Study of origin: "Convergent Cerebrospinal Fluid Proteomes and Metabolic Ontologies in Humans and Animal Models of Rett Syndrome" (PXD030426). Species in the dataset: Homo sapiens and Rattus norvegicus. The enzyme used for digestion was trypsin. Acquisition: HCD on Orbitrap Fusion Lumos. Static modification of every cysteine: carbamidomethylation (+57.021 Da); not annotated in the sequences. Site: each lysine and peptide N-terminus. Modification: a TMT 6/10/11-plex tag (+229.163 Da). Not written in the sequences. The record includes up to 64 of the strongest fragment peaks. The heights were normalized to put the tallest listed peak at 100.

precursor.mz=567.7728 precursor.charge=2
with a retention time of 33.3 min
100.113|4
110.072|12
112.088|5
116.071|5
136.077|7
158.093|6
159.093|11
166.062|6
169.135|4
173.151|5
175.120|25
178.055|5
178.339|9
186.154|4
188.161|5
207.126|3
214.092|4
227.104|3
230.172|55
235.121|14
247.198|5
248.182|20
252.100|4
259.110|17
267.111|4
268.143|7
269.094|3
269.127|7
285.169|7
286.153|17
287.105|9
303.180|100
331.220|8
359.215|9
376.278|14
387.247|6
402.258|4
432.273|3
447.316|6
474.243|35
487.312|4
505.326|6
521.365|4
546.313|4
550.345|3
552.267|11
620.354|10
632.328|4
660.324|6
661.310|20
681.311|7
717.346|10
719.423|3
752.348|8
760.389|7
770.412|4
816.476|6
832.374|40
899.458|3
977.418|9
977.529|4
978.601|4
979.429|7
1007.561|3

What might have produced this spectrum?
EDWGDQR (prob. 98%)

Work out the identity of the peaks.
- y1, 175.120
- y2, 303.180
- y5, 661.310
- b1, 359.215
- b2, 474.243
- b3, 660.324
- b4, 717.346
- b5, 832.374
- y1-NH3, 158.093
- y2-H2O, 285.169
- y2-NH3, 286.153
- a1, 331.220
- a3, 632.328
- imm. R-NH3, 112.088
- imm. W, 159.093
- intact tag, 230.172

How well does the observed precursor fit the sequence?
The deviation from the calculated m/z of 567.7725 is +0.5 ppm.